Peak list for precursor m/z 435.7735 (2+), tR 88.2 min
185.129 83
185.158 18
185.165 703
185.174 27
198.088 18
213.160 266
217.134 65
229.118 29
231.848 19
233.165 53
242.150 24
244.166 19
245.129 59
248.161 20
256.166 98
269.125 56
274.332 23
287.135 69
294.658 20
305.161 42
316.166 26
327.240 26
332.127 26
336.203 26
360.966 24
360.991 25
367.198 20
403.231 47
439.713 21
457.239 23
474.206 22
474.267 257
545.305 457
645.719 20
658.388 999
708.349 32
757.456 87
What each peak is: int LA (185.129); a2 (185.165); b2 (213.160); int VE (229.118); int AAV (242.150); int LAA (256.166); y2-NH3 (287.135); y3 (403.231); y4-NH3 (457.239); y4 (474.267); y5 (545.305); y6 (658.388); y7 (757.456)
Assignment: LVLAAVER
Probability: 99%
Mods: none
Molecular formula: C39H71N11O11
Intensity explained: 82%
Bond coverage: 5 of 7
Organism: Chlorobaculum tepidum

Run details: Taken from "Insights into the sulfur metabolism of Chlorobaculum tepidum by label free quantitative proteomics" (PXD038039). Taxon: Chlorobaculum tepidum TLS. Sample details: material: whole cell lysate; time: 40 hours post incubation. Protein cleavage by trypsin. Precursors were fragmented using HCD.